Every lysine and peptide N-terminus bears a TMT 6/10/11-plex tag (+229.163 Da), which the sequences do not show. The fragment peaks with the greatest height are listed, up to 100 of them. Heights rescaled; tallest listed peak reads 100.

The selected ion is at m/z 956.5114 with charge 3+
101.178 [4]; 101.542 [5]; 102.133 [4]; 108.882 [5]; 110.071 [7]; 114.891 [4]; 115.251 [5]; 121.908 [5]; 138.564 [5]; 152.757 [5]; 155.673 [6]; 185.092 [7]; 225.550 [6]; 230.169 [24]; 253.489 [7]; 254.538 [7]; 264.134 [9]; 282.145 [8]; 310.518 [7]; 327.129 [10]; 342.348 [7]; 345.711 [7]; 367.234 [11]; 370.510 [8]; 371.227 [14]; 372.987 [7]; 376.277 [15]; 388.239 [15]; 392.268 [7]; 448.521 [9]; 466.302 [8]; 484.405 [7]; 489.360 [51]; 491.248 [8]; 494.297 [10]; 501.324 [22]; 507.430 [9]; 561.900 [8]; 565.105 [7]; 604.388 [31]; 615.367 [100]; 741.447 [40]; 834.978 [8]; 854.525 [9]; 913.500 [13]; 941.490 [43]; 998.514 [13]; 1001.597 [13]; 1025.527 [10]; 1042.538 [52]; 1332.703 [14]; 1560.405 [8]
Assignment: ASLNPNDTPPSIVSEDFLHDLK (very high)
Modifications: only the fixed ones | Molecular formula: C122[13C]8H205N29[15N]2O41 | Monoisotopic mass: 2866.5118 Da | Mass error: +0.2 ppm | Matched intensity: 70% | Precursor neutral mass: 2866.512 Da | Residues whose order the peaks leave open: A1-S2, P5-D7, P9-V13, S14-D16
Ion assignments: imm(H) at 110.071, int(PS) at 185.092, intact tag at 230.169, int(PPS-18) at 264.134, int(PPS) at 282.145, int(PND) at 327.129, y4^2 at 371.227, y1 at 376.277, b2 at 388.239, y2 at 489.360, int(PPSIV) at 494.297, b3 at 501.324, y3 at 604.388, b4 at 615.367, y4 at 741.447, y5 at 854.525, y14^2 at 913.500, b7 at 941.490, y6 at 1001.597, b8 at 1042.538, y9 at 1332.703

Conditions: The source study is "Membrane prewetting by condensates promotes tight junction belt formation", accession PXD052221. The biological source of the sample is Canis lupus familiaris. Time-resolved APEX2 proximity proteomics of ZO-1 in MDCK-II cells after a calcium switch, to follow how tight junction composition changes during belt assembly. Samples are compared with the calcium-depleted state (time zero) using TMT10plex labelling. APEX2 biotin-phenol labelling, SP3 digestion with trypsin, TMT10plex labelling, high-pH fractionation into 6 fractions, nanoLC on Orbitrap Fusion Lumos, data-dependent acquisition. Sample conditions: strain: MDCK-II. The protease here was trypsin. Measured on Orbitrap Fusion Lumos.